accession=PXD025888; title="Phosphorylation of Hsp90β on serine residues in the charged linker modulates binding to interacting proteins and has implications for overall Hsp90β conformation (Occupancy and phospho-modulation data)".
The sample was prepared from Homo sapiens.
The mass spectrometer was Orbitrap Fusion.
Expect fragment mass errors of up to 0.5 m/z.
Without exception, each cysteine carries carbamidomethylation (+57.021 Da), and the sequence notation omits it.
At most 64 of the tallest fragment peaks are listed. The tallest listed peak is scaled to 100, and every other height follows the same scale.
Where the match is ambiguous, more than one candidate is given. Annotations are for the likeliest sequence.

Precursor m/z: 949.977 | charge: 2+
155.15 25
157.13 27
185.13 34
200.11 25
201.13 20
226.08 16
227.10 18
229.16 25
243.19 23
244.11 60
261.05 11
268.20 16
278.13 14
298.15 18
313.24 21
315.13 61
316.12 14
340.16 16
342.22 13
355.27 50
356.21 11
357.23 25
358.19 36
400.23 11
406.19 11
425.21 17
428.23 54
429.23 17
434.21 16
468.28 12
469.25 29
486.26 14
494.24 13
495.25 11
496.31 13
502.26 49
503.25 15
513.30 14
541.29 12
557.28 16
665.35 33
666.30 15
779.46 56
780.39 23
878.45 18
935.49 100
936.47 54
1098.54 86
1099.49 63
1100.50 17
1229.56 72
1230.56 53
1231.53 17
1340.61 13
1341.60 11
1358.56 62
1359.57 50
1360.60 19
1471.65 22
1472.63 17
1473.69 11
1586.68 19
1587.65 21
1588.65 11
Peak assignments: 155.15 (y1), 157.13 (a2), 185.13 (b2), 268.20 (y2), 313.24 (b3), 355.27 (y3), 356.21 (y3 isotope), 400.23 (a4), 428.23 (b4), 429.23 (b4 isotope), 468.28 (y8++), 502.26 (y4), 503.25 (y4 isotope), 513.30 (a5), 541.29 (b5), 665.35 (y5), 666.30 (y5 isotope), 779.46 (y6), 780.39 (y6 isotope), 878.45 (y7), 935.49 (y8), 936.47 (y8 isotope), 1098.54 (y9), 1099.49 (y9 isotope), 1229.56 (y10), 1230.56 (y10 isotope), 1340.61 (y11-H2O), 1358.56 (y11), 1359.57 (y11 isotope), 1471.65 (y12), 1472.63 (y12 isotope), 1586.68 (y13), 1587.65 (y13 isotope)
Best match: IAQDLEMYGVNYFSIK(+8)
Conf.: confident
PTMs: a heavy SILAC label on K16 | Intensity explained: 65% | Backbone bonds with an ion: 14 of 15 | Protein's organism: Homo sapiens | Observed mass: 1897.939 Da | Order not shown by the fragments: I1-A2